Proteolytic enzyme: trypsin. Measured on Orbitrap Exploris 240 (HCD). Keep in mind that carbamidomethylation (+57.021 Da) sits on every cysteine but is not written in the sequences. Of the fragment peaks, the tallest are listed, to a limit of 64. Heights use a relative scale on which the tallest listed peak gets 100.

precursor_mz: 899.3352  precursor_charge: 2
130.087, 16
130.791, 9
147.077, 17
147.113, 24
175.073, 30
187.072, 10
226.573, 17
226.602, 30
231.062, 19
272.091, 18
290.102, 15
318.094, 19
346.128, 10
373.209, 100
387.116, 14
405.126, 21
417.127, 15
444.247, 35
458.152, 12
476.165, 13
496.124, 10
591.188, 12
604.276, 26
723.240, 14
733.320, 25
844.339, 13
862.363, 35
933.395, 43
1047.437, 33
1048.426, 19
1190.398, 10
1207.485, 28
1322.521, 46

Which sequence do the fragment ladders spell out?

The precursor at m/z 899.3352 with charge 2+ has a neutral mass of 1796.656 Da.

Reading from the C-terminal end, the y series starts at water plus a proton (19.018):
y1 147.113: +128.095 = K
y3 373.209: +226.096 = a gap that could be E + P
y4 444.247: +71.038 = A
y5 604.276: +160.029 = C(+57.02)
y6 733.320: +129.044 = E
y7 862.363: +129.043 = E
y8 933.395: +71.032 = A
y9 1047.437: +114.042 = N
y10 1207.485: +160.048 = C(+57.02)
y11 1322.521: +115.036 = D
The last y ion falls 475.14 short of MH+, which corresponds to residues left unassigned

b series, N-terminal residue first, counted from a proton (1.007):
b2 175.073: +174.066 = tentatively S + S
b3 290.102: +115.029 = D
b4 405.126: +115.024 = D
b5 476.165: +71.039 = A
b6 591.188: +115.023 = D

Combined: (174.066 Da)DDADCNAEECA(226.096 Da)K. These steps give only the mass of each gap.

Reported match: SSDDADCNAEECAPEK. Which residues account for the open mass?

- SS: calculated 174.064, observed 174.066
- PE: calculated 226.095, observed 226.096
The whole peptide comes to 1796.647 Da, against 1796.656 measured.

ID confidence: high
Interpreted peaks: y1-NH3 (130.087); a2 (147.077); y1 (147.113); b2 (175.073); internal DA (187.072); internal DD (231.062); b3-H2O (272.091); b3 (290.102); internal SDD (318.094); y3 (373.209); b4-H2O (387.116); b4 (405.126); internal DDAD (417.127); y4 (444.247); b5-H2O (458.152); b5 (476.165); b6 (591.188); y5 (604.276); y6 (733.320); y7-H2O (844.339); y7 (862.363); y8 (933.395); y9 (1047.437); y10 (1207.485); y11 (1322.521)